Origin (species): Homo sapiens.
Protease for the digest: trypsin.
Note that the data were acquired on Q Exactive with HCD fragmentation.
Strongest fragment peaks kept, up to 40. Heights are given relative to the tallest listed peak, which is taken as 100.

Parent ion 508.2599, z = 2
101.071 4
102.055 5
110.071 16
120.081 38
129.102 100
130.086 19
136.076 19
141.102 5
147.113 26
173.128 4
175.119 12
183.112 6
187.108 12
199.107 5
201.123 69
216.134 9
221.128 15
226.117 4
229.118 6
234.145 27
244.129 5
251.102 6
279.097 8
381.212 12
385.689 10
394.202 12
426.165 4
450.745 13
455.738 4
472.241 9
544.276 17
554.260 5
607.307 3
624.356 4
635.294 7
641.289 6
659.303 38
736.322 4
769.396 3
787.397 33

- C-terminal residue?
  Lysine (K)

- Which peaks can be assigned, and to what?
  147.113,y1
234.145,y2
381.212,y3
544.276,y4
659.303,y5
787.397,y6
394.202,y6^2+
450.745,y7^2+
229.118,b2
472.241,b4
129.102,y1-H2O
130.086,y1-NH3
216.134,y2-H2O
641.289,y5-H2O
385.689,y6-NH3^2+
201.123,a2
244.129,internal KD
251.102,internal DY-CO
279.097,internal DY
426.165,internal DYF
554.260,internal KDYF
120.081,immonium F
136.076,immonium Y

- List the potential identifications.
  DLKDYFSK
Estimated probability: 99%

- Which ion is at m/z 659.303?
  The identity of the m/z 659.303 peak is y5: the last 5 residues (DYFSK), charge 1+.

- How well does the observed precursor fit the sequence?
  The expected m/z is 508.2584, making the error +3.0 ppm.

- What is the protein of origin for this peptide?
  Heterogeneous nuclear ribonucleoprotein D0 (HNRNPD, Q14103), residues 112 to 119.

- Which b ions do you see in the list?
  b2 and b4.